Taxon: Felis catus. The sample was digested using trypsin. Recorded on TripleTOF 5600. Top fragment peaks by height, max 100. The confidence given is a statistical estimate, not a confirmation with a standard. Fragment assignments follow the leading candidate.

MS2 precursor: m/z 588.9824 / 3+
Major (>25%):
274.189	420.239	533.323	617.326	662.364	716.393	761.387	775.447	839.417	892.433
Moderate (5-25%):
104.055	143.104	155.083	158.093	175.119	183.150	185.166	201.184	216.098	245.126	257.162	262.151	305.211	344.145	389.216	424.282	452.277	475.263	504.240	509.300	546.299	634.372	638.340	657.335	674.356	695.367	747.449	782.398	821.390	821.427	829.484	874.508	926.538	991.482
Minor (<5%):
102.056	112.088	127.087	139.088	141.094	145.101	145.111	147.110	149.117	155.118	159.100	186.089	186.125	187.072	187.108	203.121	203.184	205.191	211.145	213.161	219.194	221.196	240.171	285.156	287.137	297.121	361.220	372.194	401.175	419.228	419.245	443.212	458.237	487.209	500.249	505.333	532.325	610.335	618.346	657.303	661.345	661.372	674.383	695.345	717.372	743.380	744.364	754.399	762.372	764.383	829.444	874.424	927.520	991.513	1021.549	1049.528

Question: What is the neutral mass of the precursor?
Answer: M = (m/z − 1.00728) × 3 = 1763.925 Da.

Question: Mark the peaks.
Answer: y1+ (175.119); y2+ (274.189); y3+ (389.216); y4+ (504.240); y5+ (617.326); y6+ (716.393); y7+ (829.484); y8+ (926.538); y13++ (657.335); b1+ (452.277); b2+ (509.300); b3+ (638.340); b4+ (695.367); b5+ (782.398); b6+ (839.417); y1-NH3+ (158.093); y2-NH3+ (257.162); y3-NH3+ (372.194); y4-NH3+ (487.209); b5-H2O+ (764.383); a1+ (424.282); a5+ (754.399); int LDD (344.145); int VLDD (443.212); imm(E) (102.056); imm(R-NH3) (112.088); tag ion (305.211)

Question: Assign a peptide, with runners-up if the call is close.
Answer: [+304.2054]-FGEGSGPIVLDDVR (secure)

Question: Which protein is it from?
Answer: Scavenger receptor cysteine-rich domain-containing protein DMBT1 (DMBT1, A0ABI7X740), residues 262 to 275.